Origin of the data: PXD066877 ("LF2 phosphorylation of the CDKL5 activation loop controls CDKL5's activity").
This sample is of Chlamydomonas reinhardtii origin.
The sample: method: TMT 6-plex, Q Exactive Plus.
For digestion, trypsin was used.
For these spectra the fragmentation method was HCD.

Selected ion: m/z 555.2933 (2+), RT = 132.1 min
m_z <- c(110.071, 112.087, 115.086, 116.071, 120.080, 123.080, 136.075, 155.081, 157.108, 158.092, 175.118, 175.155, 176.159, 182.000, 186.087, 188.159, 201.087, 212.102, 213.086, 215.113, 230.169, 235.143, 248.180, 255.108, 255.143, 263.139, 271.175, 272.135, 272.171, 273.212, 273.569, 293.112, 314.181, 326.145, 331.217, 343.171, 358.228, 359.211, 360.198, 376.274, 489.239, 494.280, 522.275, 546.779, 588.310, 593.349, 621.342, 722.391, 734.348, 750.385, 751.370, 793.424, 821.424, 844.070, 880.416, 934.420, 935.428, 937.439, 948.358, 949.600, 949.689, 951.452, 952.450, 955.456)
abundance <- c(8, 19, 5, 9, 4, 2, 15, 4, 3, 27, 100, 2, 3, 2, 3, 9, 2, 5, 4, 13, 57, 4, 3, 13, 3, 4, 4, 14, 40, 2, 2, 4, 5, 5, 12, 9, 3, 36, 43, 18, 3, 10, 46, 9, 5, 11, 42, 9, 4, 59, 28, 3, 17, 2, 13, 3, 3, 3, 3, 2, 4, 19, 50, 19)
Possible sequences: {"(tmt)-EYVEANR": "99%"}
Modified residues: a TMT 6/10/11-plex tag on the N-terminus; Molecular formula: C45[13C]4H77N12[15N]O16; Precursor mass error: +0.4 ppm; Cleavages seen: 6 of 6; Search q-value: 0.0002
Annotation:
112.087 → R-NH3 immonium
136.075 → Y immonium
157.108 → y1-H2O
158.092 → y1-NH3
175.118 → y1
186.087 → internal-AN
201.087 → internal-EA
230.169 → cleaved tag
235.143 → internal-YV-CO
263.139 → internal-YV
272.135 → y2-NH3
331.217 → a1
343.171 → y3-NH3
359.211 → b1
360.198 → y3
489.239 → y4
494.280 → a2
522.275 → b2
546.779 → p-NH3^2+
588.310 → y5
593.349 → a3
621.342 → b3
722.391 → a4
734.348 → y6-NH3
750.385 → b4
751.370 → y6
793.424 → a5
821.424 → b5